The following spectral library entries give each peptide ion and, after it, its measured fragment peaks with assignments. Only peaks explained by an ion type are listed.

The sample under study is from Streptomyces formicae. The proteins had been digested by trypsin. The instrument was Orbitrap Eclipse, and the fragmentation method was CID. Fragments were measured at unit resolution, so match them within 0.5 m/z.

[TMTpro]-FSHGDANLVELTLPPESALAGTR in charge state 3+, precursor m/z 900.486
499.81	63	y10++
573.81	36	b8++
623.31	51	b9++
688.35	101	b10++
744.42	152	b11++
785.87	354	b12-H2O++
794.93	122	b12++
842.42	434	b13-H2O++
851.96	158	b13++
998.58	999	y10
999.49	767	y10 13C
1111.61	66	y11
1454.74	17	y14
1701.88	23	b13
Posterior probability: 99%

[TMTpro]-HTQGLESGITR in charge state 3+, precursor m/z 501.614
336.19	167	b3++
364.63	142	b4++
421.22	172	b5++
442.22	172	b1
446.22	85	y4
471.83	101	y9-H2O++
480.89	119	y9++
485.73	197	b6++
495.69	999	precursor-H2O+++
531.31	77	y10++
533.31	167	y5
543.35	52	b2
662.35	230	y6
663.36	57	y6 13C
775.46	47	y7
832.44	254	y8
833.42	83	y8 13C
Posterior probability: 99%